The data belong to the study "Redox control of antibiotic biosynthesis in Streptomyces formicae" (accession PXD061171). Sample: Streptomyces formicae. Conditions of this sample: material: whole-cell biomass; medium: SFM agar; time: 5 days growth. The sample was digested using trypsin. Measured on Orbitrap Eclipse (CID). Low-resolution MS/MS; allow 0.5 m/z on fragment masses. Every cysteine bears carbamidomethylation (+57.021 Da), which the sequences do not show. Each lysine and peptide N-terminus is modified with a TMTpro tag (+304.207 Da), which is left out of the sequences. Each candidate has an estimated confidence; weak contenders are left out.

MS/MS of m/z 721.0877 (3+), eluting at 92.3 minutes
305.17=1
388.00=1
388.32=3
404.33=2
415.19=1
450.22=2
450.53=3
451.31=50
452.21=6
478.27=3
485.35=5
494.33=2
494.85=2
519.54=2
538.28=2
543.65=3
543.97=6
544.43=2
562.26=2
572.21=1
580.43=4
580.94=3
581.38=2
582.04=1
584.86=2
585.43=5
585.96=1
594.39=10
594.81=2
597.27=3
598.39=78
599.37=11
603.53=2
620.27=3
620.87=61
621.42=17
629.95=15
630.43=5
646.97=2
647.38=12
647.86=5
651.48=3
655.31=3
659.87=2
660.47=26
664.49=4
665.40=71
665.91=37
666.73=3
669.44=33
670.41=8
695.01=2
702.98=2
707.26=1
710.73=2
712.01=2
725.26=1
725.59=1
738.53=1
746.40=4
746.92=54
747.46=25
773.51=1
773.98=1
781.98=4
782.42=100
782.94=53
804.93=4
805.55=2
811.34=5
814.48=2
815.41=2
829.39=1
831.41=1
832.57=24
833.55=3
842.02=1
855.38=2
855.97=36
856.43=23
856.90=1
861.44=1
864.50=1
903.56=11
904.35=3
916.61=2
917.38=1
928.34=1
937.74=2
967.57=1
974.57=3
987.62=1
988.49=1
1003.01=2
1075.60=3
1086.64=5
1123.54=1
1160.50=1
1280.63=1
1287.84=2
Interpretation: VTGPLGSAVTAAYAFK - 99%
Calculated mass: 2160.2440 Da
Precursor mass error: -1.3 ppm
Matched intensity: 65%
Backbone bonds with an ion: 8 of 15
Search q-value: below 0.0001
Protein: Glycerate kinase (KY5_6775, A0A291QK16)
Residues: 78-93
Organism: Streptomyces formicae
Fragment annotation:
404.33 → b1
451.31 → y1
452.21 → y1 isotope
485.35 → b8-H2O 2+
538.28 → y7 2+
543.97 → b9 2+
580.43 → y2-H2O
585.43 → b10-H2O 2+
594.39 → b10 2+
598.39 → y2
599.37 → y2 isotope
620.87 → b11-H2O 2+
629.95 → b11 2+
651.48 → y3-H2O
665.40 → b12 2+
669.44 → y3
670.41 → y3 isotope
746.92 → b13 2+
782.42 → b14 2+
814.48 → y4-H2O
832.57 → y4
833.55 → y4 isotope
855.97 → b15 2+
903.56 → y5
974.57 → y6
1075.60 → y7
1086.64 → b9